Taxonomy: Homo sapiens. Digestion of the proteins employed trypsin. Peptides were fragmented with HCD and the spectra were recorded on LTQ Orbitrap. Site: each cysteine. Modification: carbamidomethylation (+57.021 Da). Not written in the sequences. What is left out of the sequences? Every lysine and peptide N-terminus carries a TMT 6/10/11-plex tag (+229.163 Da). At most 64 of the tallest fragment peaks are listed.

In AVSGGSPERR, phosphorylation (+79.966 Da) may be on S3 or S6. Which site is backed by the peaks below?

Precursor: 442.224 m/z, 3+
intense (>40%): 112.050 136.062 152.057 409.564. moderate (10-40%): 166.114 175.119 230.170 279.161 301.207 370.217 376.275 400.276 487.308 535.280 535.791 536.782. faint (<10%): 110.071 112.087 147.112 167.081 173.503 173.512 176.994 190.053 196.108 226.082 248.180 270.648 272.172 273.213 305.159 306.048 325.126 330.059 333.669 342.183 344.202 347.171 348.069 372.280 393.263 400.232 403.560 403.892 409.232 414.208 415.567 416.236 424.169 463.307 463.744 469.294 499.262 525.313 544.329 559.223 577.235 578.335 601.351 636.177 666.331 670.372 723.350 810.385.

The modification must be on S6, not on S3, to fit b3 at 487.308, b4 at 544.329 and b5 at 601.351. With the modification at S6, the peptide reads AVSGGS[Phospho]PERR.

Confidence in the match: 99%
Annotated peaks:
112.087: Imm-R-NH3
166.114: y2++
175.119: y1
230.170: tag ion
270.648: y4-NH3++
273.213: a1
279.161: y4++
301.207: b1
342.183: y6-H3PO4++
372.280: a2
400.276: b2
409.564: precursor-H3PO4+++
414.208: y8-H3PO4++
463.744: y9-H3PO4++
469.294: b3-H2O
487.308: b3
544.329: b4
601.351: b5
670.372: b6-H3PO4